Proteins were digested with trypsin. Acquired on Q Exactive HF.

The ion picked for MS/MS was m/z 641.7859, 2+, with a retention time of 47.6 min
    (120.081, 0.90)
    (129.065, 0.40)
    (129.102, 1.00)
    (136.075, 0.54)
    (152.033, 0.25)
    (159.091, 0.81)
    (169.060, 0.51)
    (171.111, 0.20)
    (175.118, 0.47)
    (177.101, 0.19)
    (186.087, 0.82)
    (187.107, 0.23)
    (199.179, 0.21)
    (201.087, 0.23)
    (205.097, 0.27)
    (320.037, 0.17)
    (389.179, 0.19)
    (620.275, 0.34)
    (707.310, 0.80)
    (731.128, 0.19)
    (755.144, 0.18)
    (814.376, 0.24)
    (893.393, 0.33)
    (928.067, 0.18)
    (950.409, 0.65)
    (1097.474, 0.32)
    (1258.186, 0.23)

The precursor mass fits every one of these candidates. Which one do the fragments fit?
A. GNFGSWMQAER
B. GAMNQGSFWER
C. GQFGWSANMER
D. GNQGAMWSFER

Option C. Count the b and y ions that match: 1 for A, 2 for B, 7 for C and 1 for D.

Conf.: firm, 99%
Marked peaks:
  120.081 imm F
  159.091 imm W
  169.060 b2-NH3
  175.118 y1
  177.101 internal FG-CO
  186.087 b2
  205.097 internal FG
  620.275 y5
  707.310 y6
  893.393 y7
  950.409 y8
  1097.474 y9